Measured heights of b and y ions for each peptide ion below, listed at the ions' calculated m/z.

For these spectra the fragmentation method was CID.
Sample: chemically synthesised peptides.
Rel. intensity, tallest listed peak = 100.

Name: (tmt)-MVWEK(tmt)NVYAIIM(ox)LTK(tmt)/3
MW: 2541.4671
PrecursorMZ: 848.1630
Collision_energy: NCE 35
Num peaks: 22
361.211 2 b1+
376.276 11 y1+
460.279 4 b2+
477.323 16 y2+
566.833 2 b5++
590.407 16 y3+
623.855 11 b6++
673.389 56 b7++
737.443 11 y4+
754.920 49 b8++
775.401 7 b4+
790.439 100 b9++
884.544 4 y11++
903.523 42 b11++
963.611 4 y6+
977.041 20 b12++
1033.583 13 b13++
1034.648 7 y7+
1042.105 4 y13++
1084.107 7 b14++
1091.639 4 y14++
1197.711 4 y8+

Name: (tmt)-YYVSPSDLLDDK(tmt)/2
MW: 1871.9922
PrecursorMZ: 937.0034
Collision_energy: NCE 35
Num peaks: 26
376.276 93 y1+
393.234 44 b1+
474.266 3 y6++
491.303 68 y2+
556.297 73 b2+
566.308 2 y8++
606.330 18 y3+
655.365 84 b3+
659.359 2 y10++
719.414 15 y4+
740.890 2 y11++
742.397 93 b4+
832.498 100 y5+
839.450 2 b5+
926.482 2 b6+
947.525 4 y6+
1034.557 9 y7+
1041.509 75 b7+
1131.609 86 y8+
1154.593 12 b8+
1218.641 91 y9+
1267.677 16 b9+
1317.710 35 y10+
1382.704 74 b10+
1480.773 44 y11+
1497.731 73 b11+

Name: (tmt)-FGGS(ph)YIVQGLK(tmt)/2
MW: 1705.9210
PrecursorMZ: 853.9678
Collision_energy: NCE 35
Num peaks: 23
376.276 34 y1+
377.239 16 b1+
434.260 5 b2+
489.360 10 y2+
491.282 6 b3+
525.331 3 y7++
546.381 29 y3+
637.341 2 y9++
658.280 5 b4+
665.852 15 y10++
674.440 25 y4+
773.508 42 y5+
821.343 100 b5+
886.592 12 y6+
934.427 19 b6+
1033.496 17 b7+
1049.656 41 y7+
1161.554 11 b8+
1216.654 4 y8+
1218.576 4 b9+
1273.675 1 y9+
1330.697 10 y10+
1331.660 18 b10+

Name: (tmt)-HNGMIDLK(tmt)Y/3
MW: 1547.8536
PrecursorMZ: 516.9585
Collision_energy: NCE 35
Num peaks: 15
269.650 18 b3++
270.173 4 y2++
335.171 32 b4++
391.713 43 b5++
440.771 18 y5++
449.226 100 b6++
505.768 29 b7++
506.291 18 y6++
538.294 7 b3+
539.339 50 y2+
652.423 18 y3+
669.334 25 b4+
767.450 36 y4+
782.418 4 b5+
880.534 7 y5+

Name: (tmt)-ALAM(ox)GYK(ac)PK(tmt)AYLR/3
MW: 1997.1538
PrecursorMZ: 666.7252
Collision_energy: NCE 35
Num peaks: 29
288.203 5 y2+
301.207 40 b1+
414.291 40 b2+
440.284 3 y5++
451.266 9 y3+
485.328 42 b3+
488.811 100 y6++
511.781 3 b7++
522.303 16 y4+
560.307 4 b8++
573.863 36 y7++
632.364 12 b4+
655.395 7 y8++
683.906 66 y9++
689.385 32 b5+
738.936 57 b9++
757.424 23 y10++
774.455 25 b10++
792.942 45 y11++
849.484 63 y12++
852.449 42 b6+
855.986 42 b11++
879.561 10 y5+
912.528 39 b12++
976.614 84 y6+
1022.554 18 b7+
1146.720 8 y7+
1309.783 1 y8+
1366.804 4 y9+

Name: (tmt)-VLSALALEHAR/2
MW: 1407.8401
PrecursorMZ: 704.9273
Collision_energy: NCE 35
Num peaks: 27
246.156 7 y2+
313.174 6 y5++
329.239 51 b1+
348.693 2 y6++
383.215 35 y3+
405.235 1 y7++
440.754 5 y8++
442.323 29 b2+
484.270 8 y9++
512.258 16 y4+
529.355 21 b3+
540.812 5 y10++
582.353 31 b9++
600.392 41 b4+
617.871 33 b10++
625.342 23 y5+
696.379 100 y6+
713.476 23 b5+
784.513 52 b6+
809.463 28 y7+
880.500 31 y8+
897.597 36 b7+
967.532 59 y9+
1026.640 59 b8+
1080.616 86 y10+
1163.699 17 b9+
1234.736 27 b10+

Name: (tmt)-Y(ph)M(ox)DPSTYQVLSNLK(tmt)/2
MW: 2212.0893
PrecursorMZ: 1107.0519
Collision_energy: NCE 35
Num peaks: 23
376.276 8 y1+
473.200 6 b1+
489.360 5 y2+
603.403 5 y3+
620.235 2 b2+
690.435 17 y4+
691.398 7 y10++
735.262 60 b3+
803.519 13 y5+
902.587 8 y6+
1020.395 1 b6+
1030.646 8 y7+
1183.458 2 b7+
1193.709 6 y8+
1294.757 5 y9+
1311.517 4 b8+
1410.585 5 b9+
1478.842 100 y11+
1523.669 5 b10+
1593.869 3 y12+
1724.744 2 b12+
1740.904 1 y13+
1837.828 4 b13+

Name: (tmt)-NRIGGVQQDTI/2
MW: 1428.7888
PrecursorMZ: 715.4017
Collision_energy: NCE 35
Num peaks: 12
477.788 3 b7++
500.314 3 b2+
541.817 5 b8++
599.331 100 b9++
613.398 1 b3+
649.854 15 b10++
670.420 2 b4+
826.510 4 b6+
954.568 5 b7+
1082.627 1 b8+
1086.590 1 y10+
1197.654 2 b9+

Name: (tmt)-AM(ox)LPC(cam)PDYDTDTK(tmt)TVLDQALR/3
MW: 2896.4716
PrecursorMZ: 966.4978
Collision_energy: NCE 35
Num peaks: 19
448.243 8 b2+
487.299 77 y4+
561.327 15 b3+
687.419 69 y10++
744.933 8 y11++
795.457 69 y12++
818.410 8 b5+
915.463 15 b6+
934.502 69 y14++
991.984 8 b13++
1030.490 31 b7+
1040.542 23 y16++
1148.584 8 b16++
1169.083 85 y18++
1206.097 100 b17++
1225.625 8 y19++
1308.580 23 b9+
1362.187 8 b20++
1524.655 15 b11+

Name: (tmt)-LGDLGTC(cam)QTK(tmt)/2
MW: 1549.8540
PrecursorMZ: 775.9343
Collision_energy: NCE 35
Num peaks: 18
343.254 9 b1+
376.276 8 y1+
400.276 6 b2+
477.323 9 y2+
515.303 100 b3+
605.382 6 y3+
628.387 11 b4+
685.408 6 b5+
765.413 6 y4+
786.456 3 b6+
866.460 6 y5+
923.482 23 y6+
946.487 4 b7+
1036.566 85 y7+
1074.545 6 b8+
1151.593 4 y8+
1175.593 5 b9+
1208.614 16 y9+

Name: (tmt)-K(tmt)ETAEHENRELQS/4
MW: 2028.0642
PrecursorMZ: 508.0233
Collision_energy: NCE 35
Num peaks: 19
358.739 2 b2++
385.557 16 b6+++
409.263 4 b3++
428.571 12 b7+++
438.215 1 y7++
444.781 4 b4++
466.586 4 b8+++
476.235 3 y4+
481.555 100 y12+++
509.303 3 b5++
518.619 2 b9+++
561.634 11 b10+++
577.832 12 b6++
599.328 43 b11+++
632.336 5 y5+
642.353 68 b7++
746.379 4 y6+
875.422 3 y7+
898.489 1 b11++

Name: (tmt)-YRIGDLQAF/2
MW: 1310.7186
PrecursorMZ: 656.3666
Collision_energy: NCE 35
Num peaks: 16
237.123 3 y2+
360.224 2 b4++
365.182 1 y3+
393.234 2 b1+
417.737 100 b5++
474.279 8 b6++
478.266 1 y4+
538.309 96 b7++
549.335 4 b2+
573.827 45 b8++
719.440 1 b4+
834.467 18 b5+
919.500 3 y8+
947.551 5 b6+
1075.610 8 b7+
1146.647 2 b8+